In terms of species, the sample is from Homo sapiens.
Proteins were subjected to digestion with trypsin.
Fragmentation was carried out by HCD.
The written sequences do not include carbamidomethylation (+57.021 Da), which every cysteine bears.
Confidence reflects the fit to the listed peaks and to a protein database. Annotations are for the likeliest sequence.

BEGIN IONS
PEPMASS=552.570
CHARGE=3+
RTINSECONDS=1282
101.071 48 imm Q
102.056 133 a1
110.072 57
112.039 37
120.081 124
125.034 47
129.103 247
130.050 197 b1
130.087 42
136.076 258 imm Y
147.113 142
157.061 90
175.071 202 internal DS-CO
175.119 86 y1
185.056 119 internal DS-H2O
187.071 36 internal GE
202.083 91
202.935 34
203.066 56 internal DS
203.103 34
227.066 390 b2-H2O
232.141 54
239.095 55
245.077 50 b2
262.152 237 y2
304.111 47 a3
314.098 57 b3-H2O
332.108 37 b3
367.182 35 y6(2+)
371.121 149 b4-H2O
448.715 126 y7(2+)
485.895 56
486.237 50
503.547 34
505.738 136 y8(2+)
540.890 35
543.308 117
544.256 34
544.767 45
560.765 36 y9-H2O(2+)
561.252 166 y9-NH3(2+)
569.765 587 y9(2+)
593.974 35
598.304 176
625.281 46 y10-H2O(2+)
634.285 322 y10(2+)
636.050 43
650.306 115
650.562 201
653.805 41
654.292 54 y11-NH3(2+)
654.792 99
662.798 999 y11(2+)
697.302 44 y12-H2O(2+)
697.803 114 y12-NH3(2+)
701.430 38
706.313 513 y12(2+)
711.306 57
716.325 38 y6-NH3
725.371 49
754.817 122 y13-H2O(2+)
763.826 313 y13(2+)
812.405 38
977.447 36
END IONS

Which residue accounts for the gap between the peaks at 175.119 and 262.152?
A residue mass of 87.032, that of serine (S), matches the observed gap of 87.033.

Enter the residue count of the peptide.
14 residues.

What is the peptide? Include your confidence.
(+42.01)-SDSGEQNYGERESR
Conf.: very high, 99%